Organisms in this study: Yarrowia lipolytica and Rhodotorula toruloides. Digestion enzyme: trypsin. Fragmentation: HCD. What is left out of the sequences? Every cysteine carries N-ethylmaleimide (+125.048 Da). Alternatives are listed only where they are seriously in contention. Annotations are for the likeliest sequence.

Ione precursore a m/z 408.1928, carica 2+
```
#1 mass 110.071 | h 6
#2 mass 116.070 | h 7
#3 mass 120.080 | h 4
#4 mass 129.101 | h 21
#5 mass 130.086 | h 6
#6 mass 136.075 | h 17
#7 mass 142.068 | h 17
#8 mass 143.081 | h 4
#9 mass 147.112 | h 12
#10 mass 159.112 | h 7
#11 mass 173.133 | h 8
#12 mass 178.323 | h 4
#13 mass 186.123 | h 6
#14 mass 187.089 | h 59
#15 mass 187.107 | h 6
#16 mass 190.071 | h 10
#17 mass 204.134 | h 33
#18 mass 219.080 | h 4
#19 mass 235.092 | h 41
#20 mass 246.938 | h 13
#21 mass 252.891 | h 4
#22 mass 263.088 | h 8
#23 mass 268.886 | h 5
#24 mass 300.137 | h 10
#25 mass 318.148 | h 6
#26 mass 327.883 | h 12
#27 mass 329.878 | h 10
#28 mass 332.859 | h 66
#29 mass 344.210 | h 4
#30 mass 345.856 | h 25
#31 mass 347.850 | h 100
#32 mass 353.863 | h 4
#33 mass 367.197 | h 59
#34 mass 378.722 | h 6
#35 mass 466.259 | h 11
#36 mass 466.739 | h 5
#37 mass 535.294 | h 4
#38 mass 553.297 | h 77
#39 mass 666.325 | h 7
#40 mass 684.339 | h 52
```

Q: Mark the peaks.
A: 553.297 -> y5; 367.197 -> y3; 684.339 -> y6; 235.092 -> a2; 204.134 -> y2; 129.101 -> y1-H2O; 136.075 -> imm(Y); 147.112 -> y1; 300.137 -> MSV-H2O internal; 263.088 -> b2; 666.325 -> y6-H2O; 130.086 -> y1-NH3; 187.107 -> y2-NH3; 318.148 -> MSV internal; 186.123 -> y2-H2O; 219.080 -> MS internal

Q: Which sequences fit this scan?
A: MMSVYGK
Confidence: very strong

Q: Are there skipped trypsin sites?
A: Zero missed sites.

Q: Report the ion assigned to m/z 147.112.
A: The annotation at m/z 147.112 is y1, which stands for the last residue (K), charge 1+.

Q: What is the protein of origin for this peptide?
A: DNA polymerase (FGENESH: predicted gene_1.226, A0A0K3C7E2, Rhodotorula toruloides), residues 1458 to 1464 (not unique: other genes encoding it, 3).